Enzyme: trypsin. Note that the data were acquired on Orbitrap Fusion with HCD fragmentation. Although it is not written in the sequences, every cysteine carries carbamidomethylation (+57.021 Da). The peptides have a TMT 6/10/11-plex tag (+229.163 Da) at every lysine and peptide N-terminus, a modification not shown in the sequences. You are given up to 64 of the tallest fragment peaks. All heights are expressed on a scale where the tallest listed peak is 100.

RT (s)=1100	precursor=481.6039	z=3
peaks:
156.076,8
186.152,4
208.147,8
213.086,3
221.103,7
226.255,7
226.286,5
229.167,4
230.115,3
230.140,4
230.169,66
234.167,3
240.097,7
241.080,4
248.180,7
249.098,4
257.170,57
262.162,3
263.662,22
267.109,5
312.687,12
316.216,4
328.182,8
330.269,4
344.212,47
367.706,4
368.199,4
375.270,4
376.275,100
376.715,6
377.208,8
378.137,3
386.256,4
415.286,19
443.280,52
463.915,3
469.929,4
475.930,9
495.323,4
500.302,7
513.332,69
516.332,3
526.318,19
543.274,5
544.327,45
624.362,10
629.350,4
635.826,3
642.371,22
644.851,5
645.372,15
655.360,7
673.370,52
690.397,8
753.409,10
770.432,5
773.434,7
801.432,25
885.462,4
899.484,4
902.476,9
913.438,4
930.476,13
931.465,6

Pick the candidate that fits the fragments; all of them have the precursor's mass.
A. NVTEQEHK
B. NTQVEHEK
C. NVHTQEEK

The answer is NVTEQEHK, option A.

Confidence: very strong
Ions assigned:
ion	m/z
whole tag	230.169
int(EH-H2O)	249.098
y2++	257.170
int(EH)	267.109
y3-H2O++	312.687
a1+	316.216
b1+	344.212
y1+	376.275
y4-H2O++	376.715
y4-NH3++	377.208
a2+	415.286
b2+	443.280
precursor-NH3+++	475.930
y2-H2O+	495.323
y2+	513.332
a3+	516.332
b3-H2O+	526.318
b3+	544.327
y3-H2O+	624.362
y3+	642.371
a4+	645.372
b4-H2O+	655.360
b4+	673.370
y4-NH3+	753.409
y4+	770.432
a5+	773.434
b5+	801.432
y5+	899.484
a6+	902.476
b6-NH3+	913.438
b6+	930.476